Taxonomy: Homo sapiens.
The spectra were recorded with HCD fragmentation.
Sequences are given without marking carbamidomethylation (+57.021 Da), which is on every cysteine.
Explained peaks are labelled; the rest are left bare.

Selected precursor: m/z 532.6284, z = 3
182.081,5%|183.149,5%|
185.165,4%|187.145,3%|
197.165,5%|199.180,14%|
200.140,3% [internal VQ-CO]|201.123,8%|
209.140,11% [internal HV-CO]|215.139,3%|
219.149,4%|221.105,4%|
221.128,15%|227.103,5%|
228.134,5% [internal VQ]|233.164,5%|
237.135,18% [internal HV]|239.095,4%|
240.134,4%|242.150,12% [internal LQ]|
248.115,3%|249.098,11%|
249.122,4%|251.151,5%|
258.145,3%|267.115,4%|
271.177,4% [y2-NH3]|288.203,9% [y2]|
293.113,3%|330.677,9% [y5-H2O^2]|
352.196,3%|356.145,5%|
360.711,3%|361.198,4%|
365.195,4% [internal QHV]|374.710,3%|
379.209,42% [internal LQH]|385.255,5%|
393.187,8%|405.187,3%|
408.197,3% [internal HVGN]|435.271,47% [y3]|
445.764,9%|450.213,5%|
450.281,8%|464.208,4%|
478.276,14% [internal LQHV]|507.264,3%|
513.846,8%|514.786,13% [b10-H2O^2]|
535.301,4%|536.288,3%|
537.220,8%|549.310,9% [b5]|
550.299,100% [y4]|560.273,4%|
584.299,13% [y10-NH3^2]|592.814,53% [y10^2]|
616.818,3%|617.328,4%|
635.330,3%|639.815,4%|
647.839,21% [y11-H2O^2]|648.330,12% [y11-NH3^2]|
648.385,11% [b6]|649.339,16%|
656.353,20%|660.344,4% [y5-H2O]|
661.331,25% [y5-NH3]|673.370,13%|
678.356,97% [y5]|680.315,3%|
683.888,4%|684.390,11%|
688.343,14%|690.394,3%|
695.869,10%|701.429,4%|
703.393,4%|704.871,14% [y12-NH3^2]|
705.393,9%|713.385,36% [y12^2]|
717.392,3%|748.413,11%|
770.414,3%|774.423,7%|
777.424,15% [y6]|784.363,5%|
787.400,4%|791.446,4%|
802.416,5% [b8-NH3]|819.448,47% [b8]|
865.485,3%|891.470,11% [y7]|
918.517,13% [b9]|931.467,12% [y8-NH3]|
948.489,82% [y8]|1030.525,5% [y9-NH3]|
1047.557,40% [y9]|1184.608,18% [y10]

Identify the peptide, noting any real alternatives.
1) GILQHVGNVQDFLR [0.99]

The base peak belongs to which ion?
The ion y4 accounts for m/z 550.299: the last 4 residues (DFLR), charge 1+.

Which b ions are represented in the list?
b5, b6, b8 and b9.

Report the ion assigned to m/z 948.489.
The m/z 948.489 peak is y8, meaning the last 8 residues (GNVQDFLR), charge 1+.

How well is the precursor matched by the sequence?
That is an error of +3.4 ppm, since the calculated m/z is 532.6266.